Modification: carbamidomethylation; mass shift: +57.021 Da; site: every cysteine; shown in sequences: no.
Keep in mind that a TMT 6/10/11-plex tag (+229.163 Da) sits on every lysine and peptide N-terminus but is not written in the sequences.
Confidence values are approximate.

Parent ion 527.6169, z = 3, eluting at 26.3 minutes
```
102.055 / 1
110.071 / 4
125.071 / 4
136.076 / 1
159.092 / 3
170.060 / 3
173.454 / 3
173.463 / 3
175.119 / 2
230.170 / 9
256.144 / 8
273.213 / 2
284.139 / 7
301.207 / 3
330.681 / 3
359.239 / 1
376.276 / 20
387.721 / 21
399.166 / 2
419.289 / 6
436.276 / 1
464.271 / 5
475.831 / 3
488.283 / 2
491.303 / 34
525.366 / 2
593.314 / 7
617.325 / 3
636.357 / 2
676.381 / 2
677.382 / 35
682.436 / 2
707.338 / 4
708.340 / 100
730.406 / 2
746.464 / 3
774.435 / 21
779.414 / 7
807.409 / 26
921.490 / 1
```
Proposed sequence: AYEDVPWDK, 0.99
Molecular formula: C68[13C]8H111N13[15N]2O21
Error: +0.0 ppm
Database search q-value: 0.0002
Protein match: Protein SPMIP7 (SPMIP7, A4D263)
Precursor neutral mass: 1579.829 Da
Stretches of unproven order: none
Ions assigned:
mz,ion
708.340,b4
677.382,y3
491.303,y2
807.409,b5
774.435,y4
387.721,y4^2+
376.276,y1
230.170,whole tag
256.144,internal PW-28
593.314,b3
779.414,a5
284.139,internal PW
464.271,b2
301.207,b1
159.092,immonium W
330.681,y3-17^2+
273.213,a1
399.166,internal PWD
136.076,immonium Y
102.055,immonium E
436.276,a2

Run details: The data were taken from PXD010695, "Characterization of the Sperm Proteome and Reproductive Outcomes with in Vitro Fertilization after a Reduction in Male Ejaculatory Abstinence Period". Sample species: Homo sapiens. The sample: material: sperm from semen; clinical group: normal. Enzyme: trypsin. Which instrument and fragmentation? Orbitrap Fusion and HCD.